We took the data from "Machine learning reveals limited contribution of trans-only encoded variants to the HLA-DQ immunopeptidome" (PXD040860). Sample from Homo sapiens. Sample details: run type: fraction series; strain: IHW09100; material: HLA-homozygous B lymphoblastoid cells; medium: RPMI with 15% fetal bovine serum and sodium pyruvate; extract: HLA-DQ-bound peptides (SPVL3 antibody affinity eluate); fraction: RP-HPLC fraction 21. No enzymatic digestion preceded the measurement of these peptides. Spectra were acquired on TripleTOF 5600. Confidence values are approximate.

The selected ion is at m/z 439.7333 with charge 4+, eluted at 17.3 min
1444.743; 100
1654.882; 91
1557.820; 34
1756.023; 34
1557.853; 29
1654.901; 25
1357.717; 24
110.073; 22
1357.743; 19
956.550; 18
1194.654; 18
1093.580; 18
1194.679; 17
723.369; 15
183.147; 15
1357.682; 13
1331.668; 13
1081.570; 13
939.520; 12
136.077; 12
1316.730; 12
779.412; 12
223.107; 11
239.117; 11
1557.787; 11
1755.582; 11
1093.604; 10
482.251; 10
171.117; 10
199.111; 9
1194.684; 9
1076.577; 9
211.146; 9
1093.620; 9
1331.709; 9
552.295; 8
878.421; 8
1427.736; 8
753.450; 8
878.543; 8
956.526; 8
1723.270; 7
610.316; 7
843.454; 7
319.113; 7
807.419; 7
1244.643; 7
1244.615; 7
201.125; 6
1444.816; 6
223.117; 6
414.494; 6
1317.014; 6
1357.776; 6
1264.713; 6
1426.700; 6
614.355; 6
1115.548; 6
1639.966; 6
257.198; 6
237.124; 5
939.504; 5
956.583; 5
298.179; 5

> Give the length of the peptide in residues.
It has 15 residues.

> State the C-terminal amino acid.
It is leucine or isoleucine (L/I).

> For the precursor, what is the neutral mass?
The m/z less the proton mass (1.00728), all multiplied by 4, is 1754.904 Da.

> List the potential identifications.
* TPLSYTHWRAGRPTI (confidence 0.90)

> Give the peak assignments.
y12 (1444.743); y14 (1654.882); y13 (1557.820); y11 (1357.717); imm H (110.073); y8 (956.550); y10 (1194.654); internal PL-CO (183.147); y8-NH3 (939.520); imm Y (136.077); y13++ (779.412); internal TH (239.117); y9 (1093.604); y12+++ (482.251); a2 (171.117); b2 (199.111); y9-NH3 (1076.577); internal PL (211.146); y14+++ (552.295); y12-NH3 (1427.736); y7-NH3 (753.450); internal LS (201.125); b12 (1426.700); y6 (614.355); internal PLS (298.179)

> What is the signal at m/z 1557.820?
The peak at m/z 1557.820 is the ion y13, which here means the last 13 residues (LSYTHWRAGRPTI), charge 1+.